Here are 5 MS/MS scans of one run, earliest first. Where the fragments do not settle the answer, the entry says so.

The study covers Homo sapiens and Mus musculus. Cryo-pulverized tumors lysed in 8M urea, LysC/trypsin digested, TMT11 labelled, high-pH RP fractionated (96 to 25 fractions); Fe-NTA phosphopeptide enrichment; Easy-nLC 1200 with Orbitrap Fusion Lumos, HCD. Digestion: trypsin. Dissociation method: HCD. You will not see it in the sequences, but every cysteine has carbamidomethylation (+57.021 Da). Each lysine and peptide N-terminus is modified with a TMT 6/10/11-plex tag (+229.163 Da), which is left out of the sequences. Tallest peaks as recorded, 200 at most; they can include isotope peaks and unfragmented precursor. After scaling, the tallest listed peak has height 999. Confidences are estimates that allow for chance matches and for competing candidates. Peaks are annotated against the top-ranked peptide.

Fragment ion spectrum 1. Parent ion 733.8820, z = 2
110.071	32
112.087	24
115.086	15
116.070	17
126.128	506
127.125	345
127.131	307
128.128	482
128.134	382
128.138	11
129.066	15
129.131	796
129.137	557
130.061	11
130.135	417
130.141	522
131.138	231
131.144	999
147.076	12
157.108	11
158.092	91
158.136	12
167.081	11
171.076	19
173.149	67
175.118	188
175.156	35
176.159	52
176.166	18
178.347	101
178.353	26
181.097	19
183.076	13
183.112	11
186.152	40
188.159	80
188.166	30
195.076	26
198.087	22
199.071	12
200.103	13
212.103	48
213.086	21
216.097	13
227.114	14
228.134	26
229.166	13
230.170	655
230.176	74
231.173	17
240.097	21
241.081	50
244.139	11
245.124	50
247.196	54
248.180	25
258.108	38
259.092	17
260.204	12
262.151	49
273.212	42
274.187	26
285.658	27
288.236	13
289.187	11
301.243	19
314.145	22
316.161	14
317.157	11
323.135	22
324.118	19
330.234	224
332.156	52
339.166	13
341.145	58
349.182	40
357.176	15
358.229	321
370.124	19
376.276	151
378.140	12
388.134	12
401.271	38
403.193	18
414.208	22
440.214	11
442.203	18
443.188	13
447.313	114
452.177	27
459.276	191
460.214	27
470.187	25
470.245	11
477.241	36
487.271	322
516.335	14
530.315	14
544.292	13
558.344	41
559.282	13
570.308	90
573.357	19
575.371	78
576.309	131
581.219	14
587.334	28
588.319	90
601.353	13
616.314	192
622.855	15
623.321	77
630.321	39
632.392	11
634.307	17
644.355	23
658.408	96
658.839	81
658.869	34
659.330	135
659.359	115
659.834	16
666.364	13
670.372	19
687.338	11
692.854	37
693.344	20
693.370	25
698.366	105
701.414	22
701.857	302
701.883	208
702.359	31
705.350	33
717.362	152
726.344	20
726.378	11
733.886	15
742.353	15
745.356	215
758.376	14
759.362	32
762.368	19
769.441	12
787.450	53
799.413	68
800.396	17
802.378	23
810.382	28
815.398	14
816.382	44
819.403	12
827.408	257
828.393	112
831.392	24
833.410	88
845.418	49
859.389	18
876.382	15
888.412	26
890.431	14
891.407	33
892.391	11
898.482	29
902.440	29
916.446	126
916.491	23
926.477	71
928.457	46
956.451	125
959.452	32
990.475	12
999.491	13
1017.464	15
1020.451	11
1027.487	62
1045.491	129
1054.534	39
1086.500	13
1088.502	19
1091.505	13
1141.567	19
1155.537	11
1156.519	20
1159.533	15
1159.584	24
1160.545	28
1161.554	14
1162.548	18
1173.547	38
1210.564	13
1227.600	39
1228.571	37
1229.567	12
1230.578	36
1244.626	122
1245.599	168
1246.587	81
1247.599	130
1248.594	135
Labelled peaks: y1 = 376.276 | y2 = 447.313 | y3 = 575.371 | b1 = 358.229 | b2 = 487.271 | b3 = 616.314 | b4 = 745.356 | b5 = 892.391 | b6 = 1020.451 | y3-NH3 = 558.344 | y4-CH4SO = 658.408 | y5-CH4SO = 787.450 | y6-CH4SO = 916.491 | b2-NH3 = 470.245 | b5-CH4SO = 828.393 | b6-CH4SO = 956.451 | b7-CH4SO = 1027.487 | a1 = 330.234 | a2 = 459.276 | a3 = 588.319 | a4 = 717.362 | p-CH4SO++ = 701.883 | p++ = 733.886 | int. EEE-H2O = 370.124 | int. EEE = 388.134 | whole tag = 230.170 | reporter = 126.128 | reporter = 127.125 | reporter = 127.131 | reporter = 128.128 | reporter = 128.134 | reporter = 128.138 | reporter = 129.131 | reporter = 129.137 | reporter = 130.135 | reporter = 130.141 | reporter = 131.138 | reporter = 131.144 | whole tag iso1 = 231.173
Proposed peptides:
- QEEEM[+15.9949]QAK: 99%
Mods: oxidation on M5
Theoretical neutral mass: 1465.7488 Da
Order taken from the database: none

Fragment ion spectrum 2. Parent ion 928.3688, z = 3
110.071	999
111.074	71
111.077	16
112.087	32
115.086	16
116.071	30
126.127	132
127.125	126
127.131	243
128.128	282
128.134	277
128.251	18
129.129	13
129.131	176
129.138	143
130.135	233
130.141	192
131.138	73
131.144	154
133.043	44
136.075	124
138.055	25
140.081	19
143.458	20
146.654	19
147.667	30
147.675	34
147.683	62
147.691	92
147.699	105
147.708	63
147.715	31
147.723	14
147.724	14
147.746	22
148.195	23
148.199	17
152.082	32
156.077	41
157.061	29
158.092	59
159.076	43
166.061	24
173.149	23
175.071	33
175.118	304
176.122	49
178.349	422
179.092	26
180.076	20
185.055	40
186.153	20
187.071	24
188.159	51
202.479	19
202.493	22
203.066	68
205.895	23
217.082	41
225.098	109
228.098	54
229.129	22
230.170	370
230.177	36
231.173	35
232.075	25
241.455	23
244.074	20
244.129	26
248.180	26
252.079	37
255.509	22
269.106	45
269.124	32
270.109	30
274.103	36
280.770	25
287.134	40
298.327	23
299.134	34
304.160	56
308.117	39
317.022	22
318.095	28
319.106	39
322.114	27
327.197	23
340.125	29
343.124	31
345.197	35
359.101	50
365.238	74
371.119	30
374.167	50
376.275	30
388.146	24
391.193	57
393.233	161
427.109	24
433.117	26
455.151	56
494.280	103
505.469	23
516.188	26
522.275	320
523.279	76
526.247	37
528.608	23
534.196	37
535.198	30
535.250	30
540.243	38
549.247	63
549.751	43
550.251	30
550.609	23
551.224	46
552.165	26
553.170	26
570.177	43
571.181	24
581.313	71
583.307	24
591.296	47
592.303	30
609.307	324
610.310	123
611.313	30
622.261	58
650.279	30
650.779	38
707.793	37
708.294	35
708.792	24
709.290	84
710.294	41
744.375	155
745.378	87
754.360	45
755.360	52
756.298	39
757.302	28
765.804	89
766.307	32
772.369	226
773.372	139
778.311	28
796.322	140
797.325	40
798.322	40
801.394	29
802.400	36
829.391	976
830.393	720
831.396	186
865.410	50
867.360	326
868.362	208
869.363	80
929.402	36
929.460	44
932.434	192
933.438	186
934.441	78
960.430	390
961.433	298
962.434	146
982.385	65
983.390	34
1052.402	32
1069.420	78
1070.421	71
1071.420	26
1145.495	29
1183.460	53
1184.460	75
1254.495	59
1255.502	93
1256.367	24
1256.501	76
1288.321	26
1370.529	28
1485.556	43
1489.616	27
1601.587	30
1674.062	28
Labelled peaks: y1 = 175.118 | y2 = 304.160 | y3 = 391.193 | y4 = 551.224 | y5 = 622.261 | y6 = 709.290 | y7 = 796.322 | y8 = 867.360 | y9 = 982.385 | y10 = 1069.420 | y11 = 1183.460 | y12 = 1254.495 | b1 = 393.233 | b2 = 522.275 | b3 = 609.307 | b4 = 772.369 | b5 = 829.391 | b6 = 960.430 | b7++ = 549.247 | b9++ = 650.279 | b10++ = 707.793 | y1-NH3 = 158.092 | y2-NH3 = 287.134 | y3-NH3 = 374.167 | y4-NH3 = 534.196 | y7-H2O = 778.311 | y10-NH3 = 1052.402 | b3-H2O = 591.296 | b4-H2O = 754.360 | b7-H2O++ = 540.243 | b11-H2O++ = 756.298 | a1 = 365.238 | a2 = 494.280 | a3 = 581.313 | a4 = 744.375 | a5 = 801.394 | a6 = 932.434 | int. SS-H2O = 157.061 | int. AS = 159.076 | int. SS = 175.071 | int. SD-H2O = 185.055 | int. DA = 187.071 | int. SD = 203.066 | int. ES = 217.082 | int. HS = 225.098 | int. AC = 232.075 | int. MH = 269.106 | int. SDA = 274.103 | int. SDD = 318.095 | int. SAC = 319.106 | int. HSD-H2O = 322.114 | int. HSD = 340.125 | int. DANS = 388.146 | int. SDDD = 433.117 | int. HSDD = 455.151 | Imm-H = 110.071 | Imm-R-NH3 = 112.087 | Imm-C(cam) = 133.043 | Imm-Y = 136.075 | whole tag = 230.170 | reporter = 126.127 | reporter = 127.125 | reporter = 127.131 | reporter = 128.128 | reporter = 128.134 | reporter = 129.129 | reporter = 129.131 | reporter = 129.138 | reporter = 130.135 | reporter = 130.141 | reporter = 131.138 | reporter = 131.144 | Imm-H iso1 = 111.074 | y1 iso1 = 176.122 | whole tag iso1 = 231.173 | b2 iso1 = 523.279 | b7++ iso1 = 549.751 | b7++ iso2 = 550.251 | b3-H2O iso1 = 592.303 | b3 iso1 = 610.310 | b3 iso2 = 611.313 | b9++ iso1 = 650.779 | b10++ iso1 = 708.294 | b10++ iso2 = 708.792 | y6 iso1 = 710.294 | a4 iso1 = 745.378 | b4 iso1 = 773.372 | y7 iso1 = 797.325 | y7 iso2 = 798.322 | b5 iso1 = 830.393 | b5 iso2 = 831.396 | y8 iso1 = 868.362 | y8 iso2 = 869.363 | a6 iso1 = 933.438 | a6 iso2 = 934.441 | b6 iso1 = 961.433 | b6 iso2 = 962.434 | y9 iso1 = 983.390 | y10 iso1 = 1070.421 | y10 iso2 = 1071.420 | y11 iso1 = 1184.460
Proposed peptides:
- YESYGMHSDDDANSDASSACSER: 99%
Mods: only the fixed ones
Theoretical neutral mass: 2782.0922 Da
Order taken from the database: S8-D9

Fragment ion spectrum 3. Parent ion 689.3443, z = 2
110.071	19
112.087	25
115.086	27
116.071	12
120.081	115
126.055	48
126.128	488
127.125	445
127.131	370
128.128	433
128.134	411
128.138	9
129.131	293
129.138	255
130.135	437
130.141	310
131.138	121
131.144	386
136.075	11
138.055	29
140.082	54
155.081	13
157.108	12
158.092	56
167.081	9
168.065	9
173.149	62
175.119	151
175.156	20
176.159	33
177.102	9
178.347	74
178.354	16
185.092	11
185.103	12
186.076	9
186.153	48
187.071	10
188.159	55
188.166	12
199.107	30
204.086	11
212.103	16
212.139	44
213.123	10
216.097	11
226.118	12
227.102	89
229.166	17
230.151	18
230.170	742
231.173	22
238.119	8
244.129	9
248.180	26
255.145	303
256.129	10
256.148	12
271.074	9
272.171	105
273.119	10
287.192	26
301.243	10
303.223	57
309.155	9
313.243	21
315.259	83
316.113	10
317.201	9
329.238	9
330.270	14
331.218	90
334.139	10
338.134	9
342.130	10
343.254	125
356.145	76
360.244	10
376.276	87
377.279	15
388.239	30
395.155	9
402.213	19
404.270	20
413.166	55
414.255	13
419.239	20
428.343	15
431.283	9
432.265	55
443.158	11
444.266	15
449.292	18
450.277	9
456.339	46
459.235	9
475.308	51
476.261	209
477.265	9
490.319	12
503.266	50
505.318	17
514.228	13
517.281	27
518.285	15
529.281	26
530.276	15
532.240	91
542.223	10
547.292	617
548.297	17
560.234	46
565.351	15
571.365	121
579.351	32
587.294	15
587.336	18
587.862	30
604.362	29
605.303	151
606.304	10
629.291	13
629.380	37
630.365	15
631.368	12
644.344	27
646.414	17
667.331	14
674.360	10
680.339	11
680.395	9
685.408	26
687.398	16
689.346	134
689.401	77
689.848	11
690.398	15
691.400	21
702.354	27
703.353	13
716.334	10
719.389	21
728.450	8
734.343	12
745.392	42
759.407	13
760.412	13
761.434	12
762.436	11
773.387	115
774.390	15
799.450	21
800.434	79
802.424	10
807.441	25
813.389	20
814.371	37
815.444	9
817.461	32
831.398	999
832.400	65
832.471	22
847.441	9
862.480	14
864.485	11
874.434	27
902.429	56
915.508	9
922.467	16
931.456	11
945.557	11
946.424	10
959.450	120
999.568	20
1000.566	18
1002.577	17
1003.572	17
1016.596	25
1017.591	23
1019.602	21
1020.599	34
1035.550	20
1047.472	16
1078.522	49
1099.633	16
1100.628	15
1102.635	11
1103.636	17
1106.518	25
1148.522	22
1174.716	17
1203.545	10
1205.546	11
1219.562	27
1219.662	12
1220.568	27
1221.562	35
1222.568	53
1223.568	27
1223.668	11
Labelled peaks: y1 = 175.119 | y2 = 272.171 | y3 = 419.239 | y4 = 476.261 | y5 = 605.303 | y6 = 734.343 | y7 = 831.398 | y8 = 946.424 | y9 = 1047.472 | b1 = 331.218 | b2 = 432.265 | b3 = 547.292 | b4 = 644.344 | b5 = 773.387 | b6 = 902.429 | b7 = 959.450 | b8 = 1106.518 | y1-H2O = 157.108 | y1-NH3 = 158.092 | y2-NH3 = 255.145 | y3-NH3 = 402.213 | y4-NH3 = 459.235 | y5-H2O = 587.294 | y6-H2O = 716.334 | y7-H2O = 813.389 | y7-NH3 = 814.371 | b2-H2O = 414.255 | b3-H2O = 529.281 | a1 = 303.223 | a2 = 404.270 | a5 = 745.392 | a6 = 874.434 | a7 = 931.456 | a8 = 1078.522 | p-H2O++ = 680.339 | p++ = 689.346 | int. EG = 187.071 | int. PE-CO = 199.107 | int. PE = 227.102 | int. EEG = 316.113 | int. EGF = 334.139 | int. PEE-H2O = 338.134 | int. DPE = 342.130 | int. PEE = 356.145 | int. PEEG = 413.166 | int. PEEGF = 560.234 | Imm-R-NH3 = 112.087 | Imm-F = 120.081 | whole tag = 230.170 | reporter = 126.128 | reporter = 127.125 | reporter = 127.131 | reporter = 128.128 | reporter = 128.134 | reporter = 128.138 | reporter = 129.131 | reporter = 129.138 | reporter = 130.135 | reporter = 130.141 | reporter = 131.138 | reporter = 131.144 | whole tag iso1 = 231.173 | y2-NH3 iso1 = 256.148 | y4 iso1 = 477.265 | b3 iso1 = 548.297 | y5 iso1 = 606.304 | p++ iso1 = 689.848 | b5 iso1 = 774.390 | y7 iso1 = 832.400
Proposed peptides:
- TTDPEEGFPR: 99%
Mods: only the fixed ones
Theoretical neutral mass: 1376.6775 Da
Order taken from the database: none

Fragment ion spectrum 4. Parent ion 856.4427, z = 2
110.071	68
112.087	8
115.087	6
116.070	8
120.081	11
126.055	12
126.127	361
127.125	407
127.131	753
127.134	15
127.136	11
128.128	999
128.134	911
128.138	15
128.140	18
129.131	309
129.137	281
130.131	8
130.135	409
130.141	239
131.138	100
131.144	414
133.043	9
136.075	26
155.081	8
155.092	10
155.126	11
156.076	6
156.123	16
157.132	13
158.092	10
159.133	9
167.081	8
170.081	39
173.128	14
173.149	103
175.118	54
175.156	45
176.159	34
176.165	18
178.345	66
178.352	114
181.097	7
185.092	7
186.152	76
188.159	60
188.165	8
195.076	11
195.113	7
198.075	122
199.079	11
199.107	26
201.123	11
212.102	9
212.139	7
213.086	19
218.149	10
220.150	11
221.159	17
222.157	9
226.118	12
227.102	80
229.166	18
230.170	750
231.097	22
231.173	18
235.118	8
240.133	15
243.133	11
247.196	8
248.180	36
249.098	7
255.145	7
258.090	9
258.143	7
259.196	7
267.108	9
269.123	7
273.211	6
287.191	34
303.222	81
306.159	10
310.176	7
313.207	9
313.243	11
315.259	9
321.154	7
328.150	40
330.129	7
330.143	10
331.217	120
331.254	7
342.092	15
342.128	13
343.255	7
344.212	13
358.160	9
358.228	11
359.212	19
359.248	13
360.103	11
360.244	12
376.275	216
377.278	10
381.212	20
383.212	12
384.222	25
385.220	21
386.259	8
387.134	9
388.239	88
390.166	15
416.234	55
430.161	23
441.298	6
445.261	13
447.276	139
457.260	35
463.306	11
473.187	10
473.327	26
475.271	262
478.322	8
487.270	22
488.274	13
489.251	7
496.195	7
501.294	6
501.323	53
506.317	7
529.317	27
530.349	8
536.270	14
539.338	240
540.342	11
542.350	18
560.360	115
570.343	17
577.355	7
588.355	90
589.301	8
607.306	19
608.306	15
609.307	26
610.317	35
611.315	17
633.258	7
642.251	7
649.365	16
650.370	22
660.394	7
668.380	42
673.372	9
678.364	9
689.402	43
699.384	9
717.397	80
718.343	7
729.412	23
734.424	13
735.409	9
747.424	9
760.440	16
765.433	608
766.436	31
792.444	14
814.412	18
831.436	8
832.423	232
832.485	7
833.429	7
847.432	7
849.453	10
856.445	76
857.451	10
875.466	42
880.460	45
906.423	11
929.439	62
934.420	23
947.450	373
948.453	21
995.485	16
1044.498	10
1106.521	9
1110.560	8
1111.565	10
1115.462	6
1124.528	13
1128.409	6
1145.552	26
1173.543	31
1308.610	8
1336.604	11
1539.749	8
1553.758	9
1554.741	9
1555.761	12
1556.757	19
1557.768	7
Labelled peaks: y1 = 376.275 | y2 = 539.338 | y3 = 668.380 | y4 = 765.433 | y5 = 880.460 | y6 = 995.485 | y7 = 1124.528 | b1 = 331.217 | b2 = 388.239 | b3 = 475.271 | b4 = 588.355 | b5 = 717.397 | b6 = 832.423 | b7 = 947.450 | b8 = 1044.498 | b9 = 1173.543 | b10 = 1336.604 | y1-NH3 = 359.248 | y3-H2O = 650.370 | y4-H2O = 747.424 | y7-H2O = 1106.521 | b3-H2O = 457.260 | b4-H2O = 570.343 | b5-H2O = 699.384 | b6-H2O = 814.412 | b7-H2O = 929.439 | a1 = 303.222 | a2 = 360.244 | a3 = 447.276 | a4 = 560.360 | a5 = 689.402 | a9 = 1145.552 | a10 = 1308.610 | p-H2O++ = 847.432 | p++ = 856.445 | int. SI-CO = 173.128 | int. DP-CO = 185.092 | int. PE-CO = 199.107 | int. SI = 201.123 | int. DP = 213.086 | int. PE = 227.102 | int. GSI-H2O = 240.133 | int. IE = 243.133 | int. GSI = 258.143 | int. EDD-H2O = 342.092 | int. DPE = 342.128 | int. IED = 358.160 | int. EDD = 360.103 | int. PEY = 390.166 | int. IEDD = 473.187 | Imm-Y = 136.075 | whole tag = 230.170 | reporter = 126.127 | reporter = 127.125 | reporter = 127.131 | reporter = 127.134 | reporter = 127.136 | reporter = 128.128 | reporter = 128.134 | reporter = 128.138 | reporter = 128.140 | reporter = 129.131 | reporter = 129.137 | reporter = 130.131 | reporter = 130.135 | reporter = 130.141 | reporter = 131.138 | reporter = 131.144 | whole tag iso1 = 231.173 | y1 iso1 = 377.278 | y2 iso1 = 540.342 | y4 iso1 = 766.436 | b6 iso1 = 833.429 | b7 iso1 = 948.453
Proposed peptides:
- TGSIEDDPEYK: 99%
Mods: only the fixed ones
Theoretical neutral mass: 1710.8718 Da
Order taken from the database: none

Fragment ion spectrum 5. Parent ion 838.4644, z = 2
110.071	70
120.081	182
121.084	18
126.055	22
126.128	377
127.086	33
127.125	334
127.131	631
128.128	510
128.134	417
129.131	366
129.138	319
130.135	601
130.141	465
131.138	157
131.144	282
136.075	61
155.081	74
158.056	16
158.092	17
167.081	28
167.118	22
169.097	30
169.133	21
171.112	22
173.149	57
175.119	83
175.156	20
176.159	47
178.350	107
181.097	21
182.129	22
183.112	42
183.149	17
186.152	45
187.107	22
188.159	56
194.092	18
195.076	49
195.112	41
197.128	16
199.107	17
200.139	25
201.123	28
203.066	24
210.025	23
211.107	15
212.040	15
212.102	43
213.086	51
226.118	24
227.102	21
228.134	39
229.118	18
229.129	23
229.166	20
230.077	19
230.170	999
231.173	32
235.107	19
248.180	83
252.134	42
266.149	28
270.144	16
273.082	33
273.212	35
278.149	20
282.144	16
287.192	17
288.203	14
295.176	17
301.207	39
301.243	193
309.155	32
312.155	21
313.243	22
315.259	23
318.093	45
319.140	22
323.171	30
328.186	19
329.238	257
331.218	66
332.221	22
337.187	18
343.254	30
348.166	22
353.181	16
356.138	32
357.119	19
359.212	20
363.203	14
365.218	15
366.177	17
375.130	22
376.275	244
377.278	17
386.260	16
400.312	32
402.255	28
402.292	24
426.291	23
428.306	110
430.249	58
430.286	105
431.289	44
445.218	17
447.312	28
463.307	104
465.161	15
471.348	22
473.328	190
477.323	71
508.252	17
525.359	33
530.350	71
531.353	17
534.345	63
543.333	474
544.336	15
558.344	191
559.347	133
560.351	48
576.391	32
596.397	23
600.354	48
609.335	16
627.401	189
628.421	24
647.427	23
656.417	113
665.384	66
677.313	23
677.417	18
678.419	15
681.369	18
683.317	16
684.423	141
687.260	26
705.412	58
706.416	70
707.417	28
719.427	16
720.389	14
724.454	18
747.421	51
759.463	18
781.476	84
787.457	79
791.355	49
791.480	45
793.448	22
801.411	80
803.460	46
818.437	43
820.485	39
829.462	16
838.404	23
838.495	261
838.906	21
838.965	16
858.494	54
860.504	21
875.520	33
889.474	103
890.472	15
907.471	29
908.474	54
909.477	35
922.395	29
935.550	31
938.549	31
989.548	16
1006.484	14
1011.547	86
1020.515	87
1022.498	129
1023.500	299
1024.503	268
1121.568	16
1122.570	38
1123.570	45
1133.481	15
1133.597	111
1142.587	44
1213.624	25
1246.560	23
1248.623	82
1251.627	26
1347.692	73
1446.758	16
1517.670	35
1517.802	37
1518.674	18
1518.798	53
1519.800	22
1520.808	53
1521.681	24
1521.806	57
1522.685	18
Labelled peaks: y1 = 376.275 | y2 = 463.307 | y3 = 534.345 | y4 = 665.384 | y5 = 818.437 | y6 = 889.474 | y7 = 1020.515 | y8 = 1133.597 | y9 = 1248.623 | y10 = 1347.692 | b1 = 329.238 | b2 = 428.306 | b3 = 543.333 | b4 = 656.417 | b5 = 787.457 | b6 = 858.494 | b7 = 1011.547 | b8 = 1142.587 | b9 = 1213.624 | y5-NH3 = 801.411 | a1 = 301.243 | a2 = 400.312 | a4 = 628.421 | a5 = 759.463 | p-H2O++ = 829.462 | int. VDL = 328.186 | int. MAH[+15.9949] = 356.138 | Imm-H = 110.071 | whole tag = 230.170 | reporter = 126.128 | reporter = 127.125 | reporter = 127.131 | reporter = 128.128 | reporter = 128.134 | reporter = 129.131 | reporter = 129.138 | reporter = 130.135 | reporter = 130.141 | reporter = 131.138 | reporter = 131.144 | whole tag iso1 = 231.173 | y1 iso1 = 377.278 | b3 iso1 = 544.336 | y6 iso1 = 890.472
Proposed peptides:
- VVDLMAH[+15.9949]MASK: 65%
- VVDLMAHM[+15.9949]ASK: 30%
The doubt is over which residue is modified.
Species: Homo sapiens